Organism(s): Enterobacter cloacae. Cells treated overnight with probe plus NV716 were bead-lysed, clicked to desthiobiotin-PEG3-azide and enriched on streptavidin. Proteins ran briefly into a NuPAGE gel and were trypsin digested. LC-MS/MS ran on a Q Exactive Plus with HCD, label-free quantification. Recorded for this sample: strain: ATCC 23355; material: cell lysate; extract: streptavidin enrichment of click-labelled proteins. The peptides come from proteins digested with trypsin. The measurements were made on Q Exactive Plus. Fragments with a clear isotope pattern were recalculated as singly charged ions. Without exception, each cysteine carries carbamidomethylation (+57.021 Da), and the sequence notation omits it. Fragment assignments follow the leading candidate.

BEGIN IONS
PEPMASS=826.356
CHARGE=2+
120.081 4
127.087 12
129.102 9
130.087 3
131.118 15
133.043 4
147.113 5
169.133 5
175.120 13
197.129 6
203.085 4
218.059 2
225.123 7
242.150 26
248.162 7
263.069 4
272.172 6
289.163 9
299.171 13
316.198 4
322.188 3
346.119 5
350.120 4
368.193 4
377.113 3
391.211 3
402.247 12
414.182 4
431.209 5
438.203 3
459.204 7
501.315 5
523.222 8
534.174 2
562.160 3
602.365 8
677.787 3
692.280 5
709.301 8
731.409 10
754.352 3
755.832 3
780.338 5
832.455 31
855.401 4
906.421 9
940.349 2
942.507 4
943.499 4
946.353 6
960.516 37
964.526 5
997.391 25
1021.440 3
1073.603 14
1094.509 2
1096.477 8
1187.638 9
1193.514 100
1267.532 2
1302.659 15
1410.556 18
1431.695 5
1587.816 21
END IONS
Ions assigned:
147.113  y1+ +K
248.162  y2+ +T
523.222  y4+ +CD
709.301  y5+ +W
780.338  y6+ +A
997.391  y8+ +GC
1193.514  y10+ +PV
1410.556  y12+ +GC
242.150  b2+ +LQ
299.171  b3+ +G
459.204  b4+ +C
129.102  y1-H2O+
130.087  y1-NH3+
692.280  y5-NH3+
225.123  b2-NH3+
431.209  a4+
346.119  QGC internal
377.113  CDT internal
414.182  GCPV internal
133.043  immonium C(cam)
Proposed peptides: {"LQGCPVGCAWCDTK": "99%"}
Modifications: only the fixed ones; Chemical formula: C68H106N20O22S3; Cleavages seen: 9 of 13; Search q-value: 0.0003; Order not fixed by the main ion series: L1-Q2, P5-V6, G7-C8, C11-D12